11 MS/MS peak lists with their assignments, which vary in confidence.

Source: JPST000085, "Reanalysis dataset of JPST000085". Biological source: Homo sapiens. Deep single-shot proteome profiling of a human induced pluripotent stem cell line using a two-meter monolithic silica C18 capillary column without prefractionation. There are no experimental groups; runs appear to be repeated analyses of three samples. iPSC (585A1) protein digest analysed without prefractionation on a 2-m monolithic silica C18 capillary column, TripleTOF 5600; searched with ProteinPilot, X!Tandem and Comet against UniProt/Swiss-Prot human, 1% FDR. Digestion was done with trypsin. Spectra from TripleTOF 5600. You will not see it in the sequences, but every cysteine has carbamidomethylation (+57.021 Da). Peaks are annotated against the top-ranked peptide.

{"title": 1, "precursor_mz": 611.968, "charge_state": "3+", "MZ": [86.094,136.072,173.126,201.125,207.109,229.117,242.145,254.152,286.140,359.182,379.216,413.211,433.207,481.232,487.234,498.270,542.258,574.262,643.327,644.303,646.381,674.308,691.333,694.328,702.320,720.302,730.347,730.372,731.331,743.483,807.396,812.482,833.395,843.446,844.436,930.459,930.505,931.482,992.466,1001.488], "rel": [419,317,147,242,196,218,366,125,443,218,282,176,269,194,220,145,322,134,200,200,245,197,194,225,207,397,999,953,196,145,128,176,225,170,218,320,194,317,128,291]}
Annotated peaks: y3 at 379.216 | y4 at 542.258 | y5 at 643.327 | y6 at 730.347 | y7 at 843.446 | y8 at 930.459 | y9 at 1001.488 | b2 at 242.145 | b6 at 720.302 | b7 at 833.395 | y7-H2O^2 at 413.211 | b6-H2O at 702.320 | L/I immonium at 86.094 | Y immonium at 136.072
Top candidate: LQSFEDLASISTYGFR
ID confidence: 0.90

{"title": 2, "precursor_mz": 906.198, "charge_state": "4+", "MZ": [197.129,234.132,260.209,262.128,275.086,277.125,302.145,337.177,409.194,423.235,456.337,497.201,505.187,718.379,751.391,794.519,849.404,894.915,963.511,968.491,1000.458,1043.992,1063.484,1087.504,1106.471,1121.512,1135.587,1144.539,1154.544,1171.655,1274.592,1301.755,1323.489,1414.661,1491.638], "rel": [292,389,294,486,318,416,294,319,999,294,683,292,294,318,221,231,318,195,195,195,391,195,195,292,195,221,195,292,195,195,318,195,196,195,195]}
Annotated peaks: y8 at 794.519 | y11 at 1171.655 | b7 at 849.404 | b25^2 at 1491.638
Top candidate: NFFEPTLLCNVTQDMLCTHEETFGPLAPVIK
ID confidence: 0.60

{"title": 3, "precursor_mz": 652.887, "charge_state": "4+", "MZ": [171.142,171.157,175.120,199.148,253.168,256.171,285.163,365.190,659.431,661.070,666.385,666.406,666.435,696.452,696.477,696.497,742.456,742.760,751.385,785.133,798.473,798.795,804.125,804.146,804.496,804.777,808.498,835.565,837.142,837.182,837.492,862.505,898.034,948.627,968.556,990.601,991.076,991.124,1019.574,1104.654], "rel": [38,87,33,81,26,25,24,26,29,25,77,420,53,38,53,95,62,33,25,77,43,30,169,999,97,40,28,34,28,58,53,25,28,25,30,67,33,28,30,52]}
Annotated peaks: y1 at 175.120 | y6 at 696.477 | y13^2 at 808.498 | y16^3 at 666.406 | y19^3 at 785.133 | y20^3 at 804.125 | y21^3 at 837.142 | y7-NH3 at 835.565 | y8-NH3 at 948.627 | y18-NH3^2 at 1104.654
Top candidate: VVGQLDPQRLWSTYLRPLLVVR
ID confidence: 0.90

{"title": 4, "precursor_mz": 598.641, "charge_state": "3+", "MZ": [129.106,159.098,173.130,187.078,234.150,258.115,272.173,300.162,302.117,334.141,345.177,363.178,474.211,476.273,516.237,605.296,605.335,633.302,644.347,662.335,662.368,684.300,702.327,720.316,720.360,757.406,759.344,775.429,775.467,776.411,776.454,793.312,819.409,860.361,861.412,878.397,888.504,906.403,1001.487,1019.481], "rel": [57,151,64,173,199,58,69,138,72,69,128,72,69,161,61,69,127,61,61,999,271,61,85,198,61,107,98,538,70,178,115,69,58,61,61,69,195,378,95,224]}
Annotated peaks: y4 at 476.273 | y6 at 662.335 | y7 at 775.429 | y8 at 888.504 | b6 at 605.296 | b7 at 720.316 | b8 at 906.403 | b9 at 1019.481 | y3-H2O at 345.177 | y7-H2O at 757.406 | b9-H2O at 1001.487 | a2 at 173.130 | DW internal at 302.117 | AFD internal at 334.141
Top candidate: LSGEAFDWLLGEIESK
ID confidence: 0.90

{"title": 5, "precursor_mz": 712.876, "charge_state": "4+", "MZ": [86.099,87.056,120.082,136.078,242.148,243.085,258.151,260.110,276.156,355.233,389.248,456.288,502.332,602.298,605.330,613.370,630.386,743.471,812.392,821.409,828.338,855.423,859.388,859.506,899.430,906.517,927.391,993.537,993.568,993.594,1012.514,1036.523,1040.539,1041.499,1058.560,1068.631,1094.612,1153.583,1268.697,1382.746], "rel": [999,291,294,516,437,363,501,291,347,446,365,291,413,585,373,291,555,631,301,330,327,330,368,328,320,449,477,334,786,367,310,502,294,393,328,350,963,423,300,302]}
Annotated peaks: y2 at 276.156 | y3 at 389.248 | y4 at 502.332 | y5 at 630.386 | y6 at 743.471 | y7 at 906.517 | y8 at 993.568 | y9 at 1094.612 | b2 at 260.110 | b5 at 602.298 | b14^2 at 821.409 | y2-H2O at 258.151 | y5-NH3 at 613.370 | y18-H2O^2 at 1058.560 | b9-NH3 at 1040.539 | b14-H2O^2 at 812.392 | QLL internal at 355.233 | TQLL internal at 456.288 | L/I immonium at 86.099 | N immonium at 87.056 | Y immonium at 136.078
Top candidate: VCTQLLVSRPDEENITSYLQLIEK
ID confidence: 0.90

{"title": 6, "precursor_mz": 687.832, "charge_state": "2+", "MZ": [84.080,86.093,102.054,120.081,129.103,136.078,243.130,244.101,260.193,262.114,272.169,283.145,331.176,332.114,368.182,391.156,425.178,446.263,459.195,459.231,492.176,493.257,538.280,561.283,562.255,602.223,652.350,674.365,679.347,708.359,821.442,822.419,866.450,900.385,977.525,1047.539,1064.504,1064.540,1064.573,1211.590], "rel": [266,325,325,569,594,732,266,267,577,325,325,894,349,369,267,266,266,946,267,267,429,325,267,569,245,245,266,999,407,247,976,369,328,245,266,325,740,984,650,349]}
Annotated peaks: y2 at 260.193 | y4 at 446.263 | y5 at 561.283 | y6 at 674.365 | y7 at 821.442 | y9 at 1064.540 | y10 at 1211.590 | b3 at 425.178 | y1-H2O at 129.103 | a2 at 283.145 | FNE internal at 391.156 | K-NH3 immonium at 84.080 | L/I immonium at 86.093 | E immonium at 102.054 | F immonium at 120.081 | Y immonium at 136.078
Top candidate: YFNEFLDGELK
ID confidence: 0.99

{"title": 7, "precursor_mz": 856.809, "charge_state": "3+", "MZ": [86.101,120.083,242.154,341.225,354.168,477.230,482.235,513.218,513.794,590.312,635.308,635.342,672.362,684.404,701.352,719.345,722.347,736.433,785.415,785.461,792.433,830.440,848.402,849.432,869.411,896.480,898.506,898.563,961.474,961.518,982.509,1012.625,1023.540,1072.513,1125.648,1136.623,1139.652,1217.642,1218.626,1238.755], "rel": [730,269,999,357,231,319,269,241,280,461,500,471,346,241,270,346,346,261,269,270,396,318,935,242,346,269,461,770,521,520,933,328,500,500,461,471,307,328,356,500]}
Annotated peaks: y5 at 477.230 | y6 at 590.312 | y7 at 719.345 | y8 at 848.402 | y9 at 961.474 | b2 at 242.154 | b3 at 341.225 | b9^2 at 513.794 | b10 at 1125.648 | b11 at 1238.755 | y7-H2O at 701.352 | y10-NH3 at 1072.513
Top candidate: IQVLTDKIDVLLQQIEELGSEGK
ID confidence: 0.90

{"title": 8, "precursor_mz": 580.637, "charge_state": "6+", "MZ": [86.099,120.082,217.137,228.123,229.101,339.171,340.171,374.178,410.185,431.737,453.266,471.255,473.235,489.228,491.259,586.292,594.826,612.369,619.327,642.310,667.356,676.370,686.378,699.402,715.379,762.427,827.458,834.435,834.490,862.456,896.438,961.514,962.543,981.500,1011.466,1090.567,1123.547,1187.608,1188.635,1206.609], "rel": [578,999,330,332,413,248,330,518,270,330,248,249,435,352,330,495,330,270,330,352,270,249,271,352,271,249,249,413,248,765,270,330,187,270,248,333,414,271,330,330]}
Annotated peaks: y7^2 at 431.737 | y8 at 961.514 | y9 at 1090.567 | y10 at 1187.608 | b8 at 862.456 | b10 at 1123.547 | b13-H2O^2 at 715.379 | L/I immonium at 86.099 | F immonium at 120.082
Top candidate: LTRPGSSYFNLNPFEVLQIDPEVTDEEIKK
ID confidence: 0.60

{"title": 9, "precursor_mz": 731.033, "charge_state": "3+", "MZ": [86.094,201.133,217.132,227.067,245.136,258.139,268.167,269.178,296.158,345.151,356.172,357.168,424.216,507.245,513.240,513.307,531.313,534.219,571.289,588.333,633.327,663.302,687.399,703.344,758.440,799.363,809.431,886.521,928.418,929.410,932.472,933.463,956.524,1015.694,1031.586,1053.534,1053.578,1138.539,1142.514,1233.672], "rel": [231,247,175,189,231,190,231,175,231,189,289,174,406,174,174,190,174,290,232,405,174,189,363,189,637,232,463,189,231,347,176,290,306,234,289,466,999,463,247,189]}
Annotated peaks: y5 at 531.313 | y6 at 588.333 | y7 at 687.399 | y8 at 758.440 | y12 at 1233.672 | b3 at 296.158 | b4 at 424.216 | b5 at 571.289 | y5-H2O at 513.307 | b10-H2O at 1142.514 | a3 at 268.167 | L/I immonium at 86.094
Top candidate: [-17.0265]-QLAQFCNITTCLAVGGLDVK
ID confidence: 0.90

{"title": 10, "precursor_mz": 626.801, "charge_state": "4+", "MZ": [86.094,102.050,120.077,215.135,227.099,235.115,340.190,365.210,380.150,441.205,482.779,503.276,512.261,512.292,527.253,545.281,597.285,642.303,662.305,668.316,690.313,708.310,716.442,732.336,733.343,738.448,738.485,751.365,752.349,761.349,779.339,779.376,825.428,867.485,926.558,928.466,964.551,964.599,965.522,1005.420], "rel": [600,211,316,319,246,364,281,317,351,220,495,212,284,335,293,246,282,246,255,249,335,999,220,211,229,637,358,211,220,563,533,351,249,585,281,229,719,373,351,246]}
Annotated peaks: y10^2 at 545.281 | y13^2 at 732.336 | b8 at 928.466 | b6-H2O at 668.316 | L/I immonium at 86.094
Top candidate: SQLDLELEIENMGAHLNAYTSR
ID confidence: 0.60

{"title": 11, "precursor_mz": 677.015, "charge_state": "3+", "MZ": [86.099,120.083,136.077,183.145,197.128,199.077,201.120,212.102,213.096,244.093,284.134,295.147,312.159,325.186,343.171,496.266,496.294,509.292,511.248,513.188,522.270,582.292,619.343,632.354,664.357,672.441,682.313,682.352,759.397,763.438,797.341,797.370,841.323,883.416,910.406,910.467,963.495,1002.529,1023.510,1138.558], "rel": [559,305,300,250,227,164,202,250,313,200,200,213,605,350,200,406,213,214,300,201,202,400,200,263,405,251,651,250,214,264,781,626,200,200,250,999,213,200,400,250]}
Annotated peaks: y6 at 797.370 | y8 at 1023.510 | y9 at 1138.558 | b3 at 312.159 | b7 at 664.357 | b8 at 763.438 | GAD internal at 244.093 | PAVG internal at 325.186 | L/I immonium at 86.099 | Y immonium at 136.077
Top candidate: DPVLAPAVGADLLDYCLAR
ID confidence: 0.90